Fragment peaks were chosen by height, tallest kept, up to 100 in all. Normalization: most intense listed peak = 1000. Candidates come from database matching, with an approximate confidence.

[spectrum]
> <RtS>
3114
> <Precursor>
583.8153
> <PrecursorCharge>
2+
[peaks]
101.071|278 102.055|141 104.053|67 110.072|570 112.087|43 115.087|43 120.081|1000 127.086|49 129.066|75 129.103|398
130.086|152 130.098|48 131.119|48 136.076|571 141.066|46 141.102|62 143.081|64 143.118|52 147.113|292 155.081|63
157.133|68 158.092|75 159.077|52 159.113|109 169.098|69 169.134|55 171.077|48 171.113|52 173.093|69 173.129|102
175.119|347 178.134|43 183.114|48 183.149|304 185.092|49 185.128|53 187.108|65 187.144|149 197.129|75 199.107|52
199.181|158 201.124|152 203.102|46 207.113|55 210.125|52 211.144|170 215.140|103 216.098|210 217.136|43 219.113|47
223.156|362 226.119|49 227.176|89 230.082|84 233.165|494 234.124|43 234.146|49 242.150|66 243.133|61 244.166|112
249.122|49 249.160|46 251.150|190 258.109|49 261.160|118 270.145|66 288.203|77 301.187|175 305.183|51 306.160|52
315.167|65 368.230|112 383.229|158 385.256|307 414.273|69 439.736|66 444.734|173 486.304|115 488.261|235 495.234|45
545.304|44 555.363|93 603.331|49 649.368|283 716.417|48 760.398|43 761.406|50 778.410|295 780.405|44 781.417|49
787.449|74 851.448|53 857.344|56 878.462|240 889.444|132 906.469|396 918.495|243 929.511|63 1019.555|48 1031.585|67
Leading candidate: FLQEYTPIR (confident)
PTMs: none; Molecular formula: C55H83N13O15; Mass error: +2.5 ppm; Matched intensity: 39%; Bonds covered: 8 of 8; From protein: Symplekin (Sym, Q8MSU4); Protein's organism: Drosophila melanogaster; Precursor neutral mass: 1165.616 Da
Assignments: 175.119 [y1 +R] | 288.203 [y2 +I] | 385.256 [y3 +P] | 486.304 [y4 +T] | 649.368 [y5 +Y] | 778.410 [y6 +E] | 906.469 [y7 +Q] | 1019.555 [y8 +L] | 261.160 [b2 +FL] | 158.092 [y1-NH3] | 368.230 [y3-NH3] | 760.398 [y6-H2O] | 889.444 [y7-NH3] | 444.734 [y7-H2O²⁺] | 233.165 [a2] | 101.071 [immonium Q] | 102.055 [immonium E] | 112.087 [immonium R-NH3] | 120.081 [immonium F] | 136.076 [immonium Y]

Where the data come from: Biological source: Drosophila melanogaster. Proteolytic enzyme: trypsin. Spectra were recorded on Q Exactive using HCD fragmentation.